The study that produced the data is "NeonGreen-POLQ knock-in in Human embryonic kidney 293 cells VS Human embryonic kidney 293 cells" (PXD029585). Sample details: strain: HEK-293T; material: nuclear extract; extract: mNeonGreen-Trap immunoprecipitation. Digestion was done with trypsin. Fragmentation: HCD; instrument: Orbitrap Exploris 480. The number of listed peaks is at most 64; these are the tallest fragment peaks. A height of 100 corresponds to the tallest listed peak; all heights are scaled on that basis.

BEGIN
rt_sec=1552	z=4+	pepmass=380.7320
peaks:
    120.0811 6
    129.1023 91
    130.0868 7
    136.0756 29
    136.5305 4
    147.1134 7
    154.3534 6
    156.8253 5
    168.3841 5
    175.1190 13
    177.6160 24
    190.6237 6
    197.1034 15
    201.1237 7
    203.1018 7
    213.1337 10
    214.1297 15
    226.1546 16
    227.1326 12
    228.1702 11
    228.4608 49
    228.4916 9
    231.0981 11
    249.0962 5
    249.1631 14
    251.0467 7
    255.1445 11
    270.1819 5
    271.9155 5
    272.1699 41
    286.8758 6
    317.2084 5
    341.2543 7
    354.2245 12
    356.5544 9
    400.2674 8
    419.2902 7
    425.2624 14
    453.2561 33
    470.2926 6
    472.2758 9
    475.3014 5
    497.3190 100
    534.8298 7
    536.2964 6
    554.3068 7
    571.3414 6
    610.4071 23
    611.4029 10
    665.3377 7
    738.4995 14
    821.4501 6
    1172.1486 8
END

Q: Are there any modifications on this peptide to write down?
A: No.

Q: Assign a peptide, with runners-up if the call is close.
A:
1) GRPAATEVKIPKPR | 99%

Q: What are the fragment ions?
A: y4 at 497.3190 | y2 at 272.1699 | b5 at 453.2561 | y5 at 610.4071 | internal PK at 226.1546 | b2-NH3 at 197.1034 | b2 at 214.1297 | a5 at 425.2624 | y6 at 738.4995 | y4++ at 249.1631 | y1 at 175.1190 | b5++ at 227.1326 | y2-NH3 at 255.1445 | internal VK at 228.1702 | internal TE at 231.0981 | y9+++ at 356.5544 | y3 at 400.2674 | y7++ at 419.2902 | b6 at 554.3068 | b7-H2O at 665.3377 | internal VKI at 341.2543 | internal TE-CO at 203.1018 | b6-H2O at 536.2964 | y8-NH3++ at 475.3014

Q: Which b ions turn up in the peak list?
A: b2, b5 and b6.

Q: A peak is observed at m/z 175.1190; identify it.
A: The m/z 175.1190 peak is y1, meaning the last residue (R), charge 1+.

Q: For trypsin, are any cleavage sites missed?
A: Yes, 1; the enzyme did not cut after K9.